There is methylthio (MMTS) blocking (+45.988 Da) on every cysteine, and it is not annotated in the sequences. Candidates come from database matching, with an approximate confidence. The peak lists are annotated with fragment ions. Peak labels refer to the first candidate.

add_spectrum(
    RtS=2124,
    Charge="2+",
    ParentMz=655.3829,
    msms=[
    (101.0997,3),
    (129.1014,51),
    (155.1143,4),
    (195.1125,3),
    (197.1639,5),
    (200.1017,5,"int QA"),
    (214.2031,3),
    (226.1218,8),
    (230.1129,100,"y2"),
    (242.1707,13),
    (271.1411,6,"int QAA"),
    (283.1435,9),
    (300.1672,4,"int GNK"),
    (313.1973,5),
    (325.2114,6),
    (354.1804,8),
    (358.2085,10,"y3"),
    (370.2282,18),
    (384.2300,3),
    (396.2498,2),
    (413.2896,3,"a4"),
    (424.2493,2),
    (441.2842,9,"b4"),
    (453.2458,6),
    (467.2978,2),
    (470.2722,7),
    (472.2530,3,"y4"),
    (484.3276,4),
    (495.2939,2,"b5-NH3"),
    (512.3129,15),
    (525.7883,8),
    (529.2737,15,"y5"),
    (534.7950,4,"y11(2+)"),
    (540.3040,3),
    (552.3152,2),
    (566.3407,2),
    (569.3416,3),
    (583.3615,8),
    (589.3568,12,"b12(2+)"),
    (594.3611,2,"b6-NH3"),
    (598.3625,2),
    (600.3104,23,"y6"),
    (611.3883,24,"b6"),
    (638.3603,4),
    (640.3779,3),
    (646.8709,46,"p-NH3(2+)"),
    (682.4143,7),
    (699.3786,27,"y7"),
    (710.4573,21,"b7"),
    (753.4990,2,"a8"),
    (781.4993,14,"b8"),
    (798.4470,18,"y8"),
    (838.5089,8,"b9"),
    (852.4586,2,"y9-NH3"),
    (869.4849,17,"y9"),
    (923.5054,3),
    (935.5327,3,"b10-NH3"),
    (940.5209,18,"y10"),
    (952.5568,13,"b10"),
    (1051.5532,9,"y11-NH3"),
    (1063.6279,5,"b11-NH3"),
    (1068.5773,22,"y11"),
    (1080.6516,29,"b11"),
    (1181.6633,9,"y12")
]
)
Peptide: KIQAAVVAGNKPN, 0.99
Chemical formula: C57H100N18O17
Monoisotopic mass: 1308.7514 Da
Precursor mass error: -0.1 ppm
Bonds covered: 12 of 12
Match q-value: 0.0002
Source protein: Fatty-acid and retinol-binding protein 1 (HPBE_LOCUS23575, A0A183GLK6)
Residues: 115-127
Taxon: Heligmosomoides polygyrus
Precursor neutral mass: 1308.751 Da
Termini: one end was not made by the enzyme
Order taken from the database: none

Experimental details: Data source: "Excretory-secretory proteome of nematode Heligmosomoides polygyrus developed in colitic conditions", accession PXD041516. Sample origin: Heligmosomoides polygyrus bakeri. Experimental condition: material: excretory-secretory products; time: L4 stage (6 days post infection). The digest was prepared with trypsin. The experiment used LTQ Orbitrap Elite as its mass spectrometer.